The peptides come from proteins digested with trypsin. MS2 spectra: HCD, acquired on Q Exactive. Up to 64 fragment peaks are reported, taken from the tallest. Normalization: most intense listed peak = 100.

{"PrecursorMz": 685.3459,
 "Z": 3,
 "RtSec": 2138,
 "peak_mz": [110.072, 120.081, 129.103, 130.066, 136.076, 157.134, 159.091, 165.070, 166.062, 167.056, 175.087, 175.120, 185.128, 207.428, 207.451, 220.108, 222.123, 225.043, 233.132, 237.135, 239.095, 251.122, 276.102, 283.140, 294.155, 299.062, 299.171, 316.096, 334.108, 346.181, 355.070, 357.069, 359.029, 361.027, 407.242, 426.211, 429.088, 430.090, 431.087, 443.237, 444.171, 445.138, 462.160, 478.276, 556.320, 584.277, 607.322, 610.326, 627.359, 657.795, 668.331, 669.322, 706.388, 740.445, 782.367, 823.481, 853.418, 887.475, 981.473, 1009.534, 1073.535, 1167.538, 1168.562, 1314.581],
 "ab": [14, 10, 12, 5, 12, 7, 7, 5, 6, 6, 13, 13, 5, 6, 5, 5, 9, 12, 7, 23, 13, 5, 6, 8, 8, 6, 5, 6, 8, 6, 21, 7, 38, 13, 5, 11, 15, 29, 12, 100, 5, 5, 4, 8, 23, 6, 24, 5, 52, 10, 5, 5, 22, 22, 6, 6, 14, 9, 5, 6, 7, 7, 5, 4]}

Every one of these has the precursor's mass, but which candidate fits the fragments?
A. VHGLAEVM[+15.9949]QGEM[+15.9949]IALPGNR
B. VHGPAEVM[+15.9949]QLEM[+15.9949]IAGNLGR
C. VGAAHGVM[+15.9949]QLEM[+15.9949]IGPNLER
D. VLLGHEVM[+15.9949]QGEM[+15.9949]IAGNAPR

(A)
Series b and y, matched ions: 21 for A, 3 for B, 2 for C and 1 for D.

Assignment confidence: 0.99
Identified fragments:
y1: 175.120
y3: 346.181
y4: 443.237
y4(2+): 222.123
y5: 556.320
y6: 627.359
y7: 740.445
y8: 887.475
y10: 1073.535
b2: 237.135
b3: 294.155
b4: 407.242
b5: 478.276
b6: 607.322
b7: 706.388
b8: 853.418
b9: 981.473
b11: 1167.538
b11(2+): 584.277
b12: 1314.581
b12(2+): 657.795
y4-NH3: 426.211
y6-NH3: 610.326
y8-CH4SO: 823.481
int(LA-CO): 157.134
int(LA): 185.128
int(M[+15.9949]Q): 276.102
int(GEM[+15.9949]-H2O): 316.096
int(GEM[+15.9949]): 334.108
imm H: 110.072